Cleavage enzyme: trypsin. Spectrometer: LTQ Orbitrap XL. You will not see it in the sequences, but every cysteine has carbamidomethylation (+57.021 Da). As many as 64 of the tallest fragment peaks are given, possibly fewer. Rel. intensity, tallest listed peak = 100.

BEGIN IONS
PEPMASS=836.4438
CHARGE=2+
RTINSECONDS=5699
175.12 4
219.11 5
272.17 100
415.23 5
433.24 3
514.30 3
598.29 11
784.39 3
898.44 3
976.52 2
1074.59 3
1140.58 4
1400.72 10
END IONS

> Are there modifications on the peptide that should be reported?
No reportable modification.

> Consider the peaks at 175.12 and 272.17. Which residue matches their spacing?
A gap of 97.05 fits proline (P), residue mass 97.05.

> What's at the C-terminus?
R, that is, arginine.

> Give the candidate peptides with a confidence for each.
AFITVNKNSVPNDPR (prob. 99%)

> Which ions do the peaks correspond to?
175.12 y1, 219.11 b2, 272.17 y2, 415.23 b4-18, 433.24 b4, 514.30 b5-18, 598.29 y5, 784.39 y7, 898.44 y8, 1074.59 b10, 1140.58 y10, 1400.72 b13

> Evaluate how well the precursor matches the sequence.
A theoretical m/z of 836.4443 puts the error at -0.6 ppm.

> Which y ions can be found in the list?
y1, y2, y5, y7, y8 and y10.